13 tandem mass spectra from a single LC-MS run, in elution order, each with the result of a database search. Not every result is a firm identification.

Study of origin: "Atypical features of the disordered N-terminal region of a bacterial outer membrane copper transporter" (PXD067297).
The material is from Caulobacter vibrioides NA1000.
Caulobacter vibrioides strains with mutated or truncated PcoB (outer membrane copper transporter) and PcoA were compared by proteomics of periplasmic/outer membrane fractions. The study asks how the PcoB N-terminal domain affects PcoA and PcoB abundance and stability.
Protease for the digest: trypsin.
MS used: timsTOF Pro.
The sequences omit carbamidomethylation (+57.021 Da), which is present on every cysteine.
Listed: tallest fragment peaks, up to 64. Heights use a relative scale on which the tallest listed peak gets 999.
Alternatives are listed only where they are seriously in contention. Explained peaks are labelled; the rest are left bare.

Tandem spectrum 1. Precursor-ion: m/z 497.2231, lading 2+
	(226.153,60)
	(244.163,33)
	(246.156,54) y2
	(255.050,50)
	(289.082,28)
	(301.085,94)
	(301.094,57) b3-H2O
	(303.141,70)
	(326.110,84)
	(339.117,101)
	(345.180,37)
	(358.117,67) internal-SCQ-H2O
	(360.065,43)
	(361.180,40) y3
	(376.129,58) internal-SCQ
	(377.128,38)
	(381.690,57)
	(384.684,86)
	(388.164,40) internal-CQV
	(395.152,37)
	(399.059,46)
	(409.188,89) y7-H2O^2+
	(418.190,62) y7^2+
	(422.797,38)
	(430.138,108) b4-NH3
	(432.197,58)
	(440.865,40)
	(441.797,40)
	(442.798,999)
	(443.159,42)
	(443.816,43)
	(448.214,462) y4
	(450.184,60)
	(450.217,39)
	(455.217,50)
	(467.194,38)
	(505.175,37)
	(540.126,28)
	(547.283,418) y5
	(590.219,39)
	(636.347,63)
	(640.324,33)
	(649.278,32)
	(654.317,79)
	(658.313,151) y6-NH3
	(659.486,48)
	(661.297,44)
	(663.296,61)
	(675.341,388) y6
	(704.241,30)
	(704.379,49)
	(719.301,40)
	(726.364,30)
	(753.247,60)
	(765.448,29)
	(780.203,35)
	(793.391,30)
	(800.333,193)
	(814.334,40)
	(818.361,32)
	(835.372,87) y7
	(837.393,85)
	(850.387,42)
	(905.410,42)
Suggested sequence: ASCQVSDAR - 99%

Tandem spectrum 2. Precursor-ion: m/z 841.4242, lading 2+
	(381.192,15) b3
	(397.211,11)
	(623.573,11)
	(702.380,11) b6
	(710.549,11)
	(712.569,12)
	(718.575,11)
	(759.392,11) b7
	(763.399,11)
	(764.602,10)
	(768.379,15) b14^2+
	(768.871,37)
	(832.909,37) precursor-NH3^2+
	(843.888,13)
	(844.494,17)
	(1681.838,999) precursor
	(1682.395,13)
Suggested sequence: RSHHALGANSFIEDK - 90%

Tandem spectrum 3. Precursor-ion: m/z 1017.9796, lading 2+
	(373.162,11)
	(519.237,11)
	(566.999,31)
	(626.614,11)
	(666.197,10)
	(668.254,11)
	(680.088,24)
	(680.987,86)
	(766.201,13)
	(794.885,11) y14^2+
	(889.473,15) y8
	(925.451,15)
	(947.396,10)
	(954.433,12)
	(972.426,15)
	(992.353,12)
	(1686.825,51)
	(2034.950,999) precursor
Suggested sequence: GEYPEEIQAEAPSHHVNK - 60%

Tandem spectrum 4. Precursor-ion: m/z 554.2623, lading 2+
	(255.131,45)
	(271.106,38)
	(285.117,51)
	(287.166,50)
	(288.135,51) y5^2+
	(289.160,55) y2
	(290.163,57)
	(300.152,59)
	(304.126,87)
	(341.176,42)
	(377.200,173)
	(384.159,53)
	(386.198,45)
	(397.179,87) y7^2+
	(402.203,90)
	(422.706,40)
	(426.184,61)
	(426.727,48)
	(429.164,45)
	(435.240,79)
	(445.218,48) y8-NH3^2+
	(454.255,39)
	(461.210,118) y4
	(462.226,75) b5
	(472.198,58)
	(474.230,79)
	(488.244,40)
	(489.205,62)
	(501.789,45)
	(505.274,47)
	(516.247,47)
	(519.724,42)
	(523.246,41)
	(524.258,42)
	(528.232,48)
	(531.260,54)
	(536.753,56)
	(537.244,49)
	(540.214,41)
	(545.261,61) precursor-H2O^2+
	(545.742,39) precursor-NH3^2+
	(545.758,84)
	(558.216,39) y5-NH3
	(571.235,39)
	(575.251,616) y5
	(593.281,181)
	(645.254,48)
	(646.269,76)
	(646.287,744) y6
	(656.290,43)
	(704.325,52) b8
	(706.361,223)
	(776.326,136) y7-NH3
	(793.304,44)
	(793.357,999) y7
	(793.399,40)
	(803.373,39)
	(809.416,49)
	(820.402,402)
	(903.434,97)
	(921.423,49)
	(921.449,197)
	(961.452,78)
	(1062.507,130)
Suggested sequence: SGGLFANGDNR - 99%

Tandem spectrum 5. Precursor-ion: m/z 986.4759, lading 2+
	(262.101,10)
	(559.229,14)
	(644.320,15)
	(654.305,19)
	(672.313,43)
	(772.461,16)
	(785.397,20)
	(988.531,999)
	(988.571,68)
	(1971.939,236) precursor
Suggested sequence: AALHAESPVAGVYDTAEDR - 60%

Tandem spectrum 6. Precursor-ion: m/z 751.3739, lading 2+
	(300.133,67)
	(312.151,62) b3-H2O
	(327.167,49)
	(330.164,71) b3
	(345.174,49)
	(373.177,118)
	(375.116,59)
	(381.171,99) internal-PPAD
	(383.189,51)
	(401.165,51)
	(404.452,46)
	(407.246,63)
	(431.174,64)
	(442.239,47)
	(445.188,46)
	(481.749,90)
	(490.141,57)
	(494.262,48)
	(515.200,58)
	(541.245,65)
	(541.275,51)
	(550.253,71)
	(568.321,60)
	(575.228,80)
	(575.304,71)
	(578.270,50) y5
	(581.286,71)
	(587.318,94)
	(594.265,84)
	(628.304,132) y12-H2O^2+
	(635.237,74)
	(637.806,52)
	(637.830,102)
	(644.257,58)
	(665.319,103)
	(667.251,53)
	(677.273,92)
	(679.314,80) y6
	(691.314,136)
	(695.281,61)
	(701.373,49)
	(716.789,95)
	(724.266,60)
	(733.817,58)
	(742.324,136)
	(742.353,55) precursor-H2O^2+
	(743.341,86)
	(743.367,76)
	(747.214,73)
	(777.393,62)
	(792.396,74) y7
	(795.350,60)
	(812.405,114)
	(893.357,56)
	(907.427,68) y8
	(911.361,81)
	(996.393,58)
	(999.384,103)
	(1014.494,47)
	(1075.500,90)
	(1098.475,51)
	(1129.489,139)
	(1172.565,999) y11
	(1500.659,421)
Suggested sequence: DLTPPADITNAM[+15.9949]AR - 90%

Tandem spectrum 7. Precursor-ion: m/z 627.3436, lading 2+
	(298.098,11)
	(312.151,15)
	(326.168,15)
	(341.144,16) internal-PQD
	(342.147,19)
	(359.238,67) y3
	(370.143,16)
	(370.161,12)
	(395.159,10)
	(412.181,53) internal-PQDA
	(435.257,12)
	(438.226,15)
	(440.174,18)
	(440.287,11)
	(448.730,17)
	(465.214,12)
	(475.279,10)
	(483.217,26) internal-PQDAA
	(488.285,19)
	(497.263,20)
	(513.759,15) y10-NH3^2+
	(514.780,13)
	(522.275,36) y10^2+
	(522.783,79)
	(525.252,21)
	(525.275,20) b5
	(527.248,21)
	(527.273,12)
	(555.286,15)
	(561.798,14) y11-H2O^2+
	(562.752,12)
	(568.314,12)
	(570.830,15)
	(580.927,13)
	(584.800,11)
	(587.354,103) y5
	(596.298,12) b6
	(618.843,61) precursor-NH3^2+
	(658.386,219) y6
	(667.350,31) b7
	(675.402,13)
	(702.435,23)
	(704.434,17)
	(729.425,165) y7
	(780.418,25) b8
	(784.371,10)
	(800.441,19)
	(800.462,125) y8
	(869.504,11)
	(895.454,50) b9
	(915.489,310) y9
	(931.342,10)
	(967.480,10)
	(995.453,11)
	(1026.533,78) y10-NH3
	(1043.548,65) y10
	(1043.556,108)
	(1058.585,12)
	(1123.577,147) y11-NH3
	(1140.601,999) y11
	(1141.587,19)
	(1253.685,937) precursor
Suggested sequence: LPQDAAALDALR - 99%

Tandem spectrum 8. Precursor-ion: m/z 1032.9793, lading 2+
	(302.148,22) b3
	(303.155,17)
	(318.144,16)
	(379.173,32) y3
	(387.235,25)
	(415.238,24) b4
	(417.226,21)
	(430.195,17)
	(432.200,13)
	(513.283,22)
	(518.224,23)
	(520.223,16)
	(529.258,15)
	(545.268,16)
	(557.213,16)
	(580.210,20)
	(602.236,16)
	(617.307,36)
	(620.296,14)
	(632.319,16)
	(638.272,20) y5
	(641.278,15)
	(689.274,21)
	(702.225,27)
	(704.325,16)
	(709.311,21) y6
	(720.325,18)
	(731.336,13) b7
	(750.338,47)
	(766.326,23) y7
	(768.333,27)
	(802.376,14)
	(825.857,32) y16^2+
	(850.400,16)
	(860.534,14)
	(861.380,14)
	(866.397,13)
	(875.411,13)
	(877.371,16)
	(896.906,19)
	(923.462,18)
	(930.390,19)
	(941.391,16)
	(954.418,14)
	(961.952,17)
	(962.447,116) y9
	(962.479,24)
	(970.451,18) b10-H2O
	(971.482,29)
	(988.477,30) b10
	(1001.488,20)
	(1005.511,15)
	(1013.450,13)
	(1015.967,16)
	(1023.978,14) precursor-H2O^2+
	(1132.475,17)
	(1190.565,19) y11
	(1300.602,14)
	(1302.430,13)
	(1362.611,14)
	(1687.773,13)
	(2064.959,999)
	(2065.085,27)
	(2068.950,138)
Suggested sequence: MAVISNDGSIDPVGACVGM[+15.9949]R - 99%

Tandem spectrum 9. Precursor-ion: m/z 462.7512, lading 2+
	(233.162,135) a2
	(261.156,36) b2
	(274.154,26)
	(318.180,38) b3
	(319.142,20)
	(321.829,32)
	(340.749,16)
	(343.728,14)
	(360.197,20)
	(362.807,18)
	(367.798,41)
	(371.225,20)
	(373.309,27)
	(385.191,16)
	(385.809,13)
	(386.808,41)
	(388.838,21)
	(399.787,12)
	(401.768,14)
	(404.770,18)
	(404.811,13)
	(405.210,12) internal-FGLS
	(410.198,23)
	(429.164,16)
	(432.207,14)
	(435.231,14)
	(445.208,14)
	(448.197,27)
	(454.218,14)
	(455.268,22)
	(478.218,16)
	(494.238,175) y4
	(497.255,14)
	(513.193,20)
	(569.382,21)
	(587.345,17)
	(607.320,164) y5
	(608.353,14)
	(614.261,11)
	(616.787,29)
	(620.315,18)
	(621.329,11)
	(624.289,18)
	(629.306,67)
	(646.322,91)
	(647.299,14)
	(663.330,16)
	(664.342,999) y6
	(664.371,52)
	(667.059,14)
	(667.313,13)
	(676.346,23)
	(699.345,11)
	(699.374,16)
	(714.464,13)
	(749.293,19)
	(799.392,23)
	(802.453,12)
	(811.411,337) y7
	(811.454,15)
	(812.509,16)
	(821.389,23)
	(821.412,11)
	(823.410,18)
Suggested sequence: LFGLSMTR - 95%

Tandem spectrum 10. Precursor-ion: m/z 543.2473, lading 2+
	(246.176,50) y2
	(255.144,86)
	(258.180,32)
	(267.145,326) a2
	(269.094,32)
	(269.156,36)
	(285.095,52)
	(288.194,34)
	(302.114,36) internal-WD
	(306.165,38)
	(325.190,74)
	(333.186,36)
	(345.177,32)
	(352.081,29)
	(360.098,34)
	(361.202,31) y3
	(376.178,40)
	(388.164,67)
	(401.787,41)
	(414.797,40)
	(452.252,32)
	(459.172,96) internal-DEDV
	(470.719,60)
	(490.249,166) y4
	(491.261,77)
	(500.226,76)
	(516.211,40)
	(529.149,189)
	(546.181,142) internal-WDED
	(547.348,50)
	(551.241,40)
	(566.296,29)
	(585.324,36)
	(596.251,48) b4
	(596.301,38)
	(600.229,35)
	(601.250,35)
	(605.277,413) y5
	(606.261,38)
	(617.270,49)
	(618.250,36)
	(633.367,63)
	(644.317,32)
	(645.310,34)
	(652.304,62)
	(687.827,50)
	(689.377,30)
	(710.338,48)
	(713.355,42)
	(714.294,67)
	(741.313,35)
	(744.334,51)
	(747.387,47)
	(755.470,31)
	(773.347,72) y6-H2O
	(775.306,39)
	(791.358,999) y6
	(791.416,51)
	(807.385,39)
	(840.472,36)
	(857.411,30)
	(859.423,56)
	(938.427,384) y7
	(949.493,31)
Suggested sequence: FFWDEDVK - 99%

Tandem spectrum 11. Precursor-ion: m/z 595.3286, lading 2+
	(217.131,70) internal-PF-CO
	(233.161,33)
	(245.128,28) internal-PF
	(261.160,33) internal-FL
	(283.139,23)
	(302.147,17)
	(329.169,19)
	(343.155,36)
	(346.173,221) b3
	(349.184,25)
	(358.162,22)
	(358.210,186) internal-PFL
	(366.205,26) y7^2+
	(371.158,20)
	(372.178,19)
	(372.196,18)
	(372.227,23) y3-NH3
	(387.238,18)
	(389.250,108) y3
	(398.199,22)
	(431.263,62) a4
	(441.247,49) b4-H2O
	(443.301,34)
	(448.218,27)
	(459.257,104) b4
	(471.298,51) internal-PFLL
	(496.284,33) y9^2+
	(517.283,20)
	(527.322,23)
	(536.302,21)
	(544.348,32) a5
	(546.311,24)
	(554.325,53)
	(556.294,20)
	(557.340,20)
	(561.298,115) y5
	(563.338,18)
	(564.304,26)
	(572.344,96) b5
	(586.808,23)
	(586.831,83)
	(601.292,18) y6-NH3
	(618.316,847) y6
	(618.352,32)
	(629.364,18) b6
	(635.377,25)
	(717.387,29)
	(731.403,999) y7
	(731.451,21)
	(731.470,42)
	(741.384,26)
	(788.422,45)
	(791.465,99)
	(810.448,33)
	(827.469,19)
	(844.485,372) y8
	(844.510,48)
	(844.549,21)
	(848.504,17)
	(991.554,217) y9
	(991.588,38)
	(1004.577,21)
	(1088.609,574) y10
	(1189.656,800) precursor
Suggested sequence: TPFLLGGDTIR - 99%

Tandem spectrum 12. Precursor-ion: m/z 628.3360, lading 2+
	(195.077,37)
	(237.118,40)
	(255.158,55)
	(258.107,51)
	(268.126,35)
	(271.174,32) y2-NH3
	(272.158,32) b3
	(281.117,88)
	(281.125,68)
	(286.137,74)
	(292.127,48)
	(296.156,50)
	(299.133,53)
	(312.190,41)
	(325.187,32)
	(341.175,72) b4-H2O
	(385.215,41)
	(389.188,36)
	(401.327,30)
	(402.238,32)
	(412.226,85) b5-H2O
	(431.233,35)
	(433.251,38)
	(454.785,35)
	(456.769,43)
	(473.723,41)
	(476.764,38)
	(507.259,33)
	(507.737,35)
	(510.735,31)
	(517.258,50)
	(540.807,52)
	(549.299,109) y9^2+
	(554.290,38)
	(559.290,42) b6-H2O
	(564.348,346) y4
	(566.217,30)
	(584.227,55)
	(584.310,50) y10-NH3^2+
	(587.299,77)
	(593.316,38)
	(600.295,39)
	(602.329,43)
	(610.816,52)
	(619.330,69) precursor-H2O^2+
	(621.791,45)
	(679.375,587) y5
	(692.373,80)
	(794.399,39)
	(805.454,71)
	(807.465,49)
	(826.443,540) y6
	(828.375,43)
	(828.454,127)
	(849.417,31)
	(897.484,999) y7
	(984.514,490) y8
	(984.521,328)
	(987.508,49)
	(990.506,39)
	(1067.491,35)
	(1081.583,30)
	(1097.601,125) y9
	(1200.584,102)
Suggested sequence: ASLSAFDYLIR - 99%

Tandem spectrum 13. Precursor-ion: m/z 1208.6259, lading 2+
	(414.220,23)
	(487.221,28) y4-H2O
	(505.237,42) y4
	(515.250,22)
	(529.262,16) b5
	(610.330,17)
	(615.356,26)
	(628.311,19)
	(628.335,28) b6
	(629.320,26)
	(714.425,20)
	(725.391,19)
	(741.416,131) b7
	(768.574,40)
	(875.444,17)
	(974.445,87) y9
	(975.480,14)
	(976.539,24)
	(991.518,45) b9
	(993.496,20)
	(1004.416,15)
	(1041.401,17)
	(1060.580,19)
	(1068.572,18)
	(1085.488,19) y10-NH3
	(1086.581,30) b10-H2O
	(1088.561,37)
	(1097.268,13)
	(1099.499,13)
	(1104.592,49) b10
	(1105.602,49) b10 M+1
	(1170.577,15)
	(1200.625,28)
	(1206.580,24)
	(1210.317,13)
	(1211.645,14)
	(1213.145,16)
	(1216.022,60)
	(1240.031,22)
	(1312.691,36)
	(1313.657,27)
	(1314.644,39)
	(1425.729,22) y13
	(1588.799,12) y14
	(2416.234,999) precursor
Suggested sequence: IEQGTVLSYLPIQPGDTVDSQR - 90%